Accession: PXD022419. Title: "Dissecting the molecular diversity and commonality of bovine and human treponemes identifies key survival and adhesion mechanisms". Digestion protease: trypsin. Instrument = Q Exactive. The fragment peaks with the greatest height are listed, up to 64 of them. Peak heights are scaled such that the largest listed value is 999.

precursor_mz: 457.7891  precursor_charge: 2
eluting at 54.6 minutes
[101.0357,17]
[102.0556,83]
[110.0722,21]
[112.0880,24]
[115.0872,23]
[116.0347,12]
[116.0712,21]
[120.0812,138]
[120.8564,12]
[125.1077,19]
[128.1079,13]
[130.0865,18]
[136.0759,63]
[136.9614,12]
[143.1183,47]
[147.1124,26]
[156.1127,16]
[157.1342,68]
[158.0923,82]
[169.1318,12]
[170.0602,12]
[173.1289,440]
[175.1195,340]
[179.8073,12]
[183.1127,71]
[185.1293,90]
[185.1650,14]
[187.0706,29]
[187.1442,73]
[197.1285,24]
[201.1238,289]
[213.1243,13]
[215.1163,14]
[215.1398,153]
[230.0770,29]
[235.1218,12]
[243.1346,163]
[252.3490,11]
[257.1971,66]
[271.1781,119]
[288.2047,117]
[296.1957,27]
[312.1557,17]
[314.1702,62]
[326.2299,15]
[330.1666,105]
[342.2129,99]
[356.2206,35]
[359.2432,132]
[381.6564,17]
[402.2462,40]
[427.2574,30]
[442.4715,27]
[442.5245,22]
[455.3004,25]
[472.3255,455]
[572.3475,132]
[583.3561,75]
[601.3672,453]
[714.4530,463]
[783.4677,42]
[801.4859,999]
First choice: ISLELALR
Posterior probability: 0.99
Theoretical neutral mass: 913.5597 Da
Error: +4.3 ppm
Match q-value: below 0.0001
Assigned peaks: 102.0556 immonium E, 112.0880 immonium R-NH3, 157.1342 internal LA-CO, 158.0923 y1-NH3, 173.1289 a2, 175.1195 y1, 183.1127 b2-H2O, 185.1293 internal LA, 201.1238 b2, 215.1398 internal LE-CO, 243.1346 internal LE, 271.1781 y2-NH3, 288.2047 y2, 296.1957 b3-H2O, 312.1557 internal SLE-H2O, 314.1702 internal ELA, 330.1666 internal SLE, 342.2129 y3-NH3, 356.2206 internal LEL, 359.2432 y3, 427.2574 internal LELA, 455.3004 y4-NH3, 472.3255 y4, 583.3561 y5-H2O, 601.3672 y5, 714.4530 y6, 783.4677 y7-H2O, 801.4859 y7